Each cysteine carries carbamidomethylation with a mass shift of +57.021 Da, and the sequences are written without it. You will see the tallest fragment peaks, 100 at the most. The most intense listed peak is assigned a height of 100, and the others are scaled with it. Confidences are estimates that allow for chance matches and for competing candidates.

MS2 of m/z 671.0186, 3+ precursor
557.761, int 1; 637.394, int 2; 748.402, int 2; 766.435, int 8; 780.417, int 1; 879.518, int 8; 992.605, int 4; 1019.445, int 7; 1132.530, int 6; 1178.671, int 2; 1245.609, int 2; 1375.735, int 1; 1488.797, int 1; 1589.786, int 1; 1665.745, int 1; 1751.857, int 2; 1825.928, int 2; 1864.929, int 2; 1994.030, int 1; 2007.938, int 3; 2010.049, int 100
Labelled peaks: [(637.39, "y4"), (766.44, "y5"), (879.52, "y6"), (992.61, "y7"), (1178.67, "y9"), (1019.45, "b9"), (1132.53, "b10"), (1245.61, "b11"), (1751.86, "b14"), (1864.93, "b15"), (557.76, "b10-H2O^2")]
Proposed peptide: KNPDSQYGELIEK(hib)YIK [tentative, 40%]
Observed mass: 2010.034 Da

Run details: Sample origin: Mus musculus. Sample conditions: material: kidney. Enzyme: trypsin. Spectra were acquired on timsTOF Pro. Multiply charged fragments may be listed at their singly charged m/z, since the data were charge-deconvoluted.